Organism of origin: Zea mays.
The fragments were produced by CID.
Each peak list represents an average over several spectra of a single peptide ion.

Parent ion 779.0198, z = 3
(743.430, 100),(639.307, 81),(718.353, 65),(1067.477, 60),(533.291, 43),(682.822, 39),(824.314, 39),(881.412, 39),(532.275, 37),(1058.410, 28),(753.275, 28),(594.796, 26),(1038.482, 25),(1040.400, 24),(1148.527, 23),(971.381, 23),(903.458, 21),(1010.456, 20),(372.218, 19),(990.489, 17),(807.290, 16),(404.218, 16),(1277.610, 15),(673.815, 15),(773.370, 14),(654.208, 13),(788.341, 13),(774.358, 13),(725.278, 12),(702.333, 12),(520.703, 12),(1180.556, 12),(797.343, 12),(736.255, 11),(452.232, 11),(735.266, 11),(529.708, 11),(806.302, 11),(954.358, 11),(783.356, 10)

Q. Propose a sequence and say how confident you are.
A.
  YNTC(+57.02)DVAFSPLGEYWQQTR (confident, 99%)

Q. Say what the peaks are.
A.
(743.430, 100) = n/a,(639.307, 81) = y10^2,(718.353, 65) = y5,(1067.477, 60) = y8,(533.291, 43) = n/a,(682.822, 39) = y11^2,(824.314, 39) = b7,(881.412, 39) = y6,(532.275, 37) = y4,(1058.410, 28) = b9,(753.275, 28) = b6,(594.796, 26) = n/a,(1038.482, 25) = n/a,(1040.400, 24) = b9-H2O,(1148.527, 23) = n/a,(971.381, 23) = b8,(903.458, 21) = n/a,(1010.456, 20) = y7,(372.218, 19) = n/a,(990.489, 17) = n/a,(807.290, 16) = b7-NH3,(404.218, 16) = y3,(1277.610, 15) = y10,(673.815, 15) = y11-H2O^2,(773.370, 14) = n/a,(654.208, 13) = b5,(788.341, 13) = n/a,(774.358, 13) = n/a,(725.278, 12) = a6,(702.333, 12) = n/a,(520.703, 12) = n/a,(1180.556, 12) = y9,(797.343, 12) = n/a,(736.255, 11) = b6-NH3,(452.232, 11) = n/a,(735.266, 11) = b6-H2O,(529.708, 11) = n/a,(806.302, 11) = b7-H2O,(954.358, 11) = b8-NH3,(783.356, 10) = y13-NH3^2

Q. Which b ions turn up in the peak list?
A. b5, b6, b7, b8 and b9.

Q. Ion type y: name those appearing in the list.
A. y3, y4, y5, y6, y7, y8, y9, y10 and y11.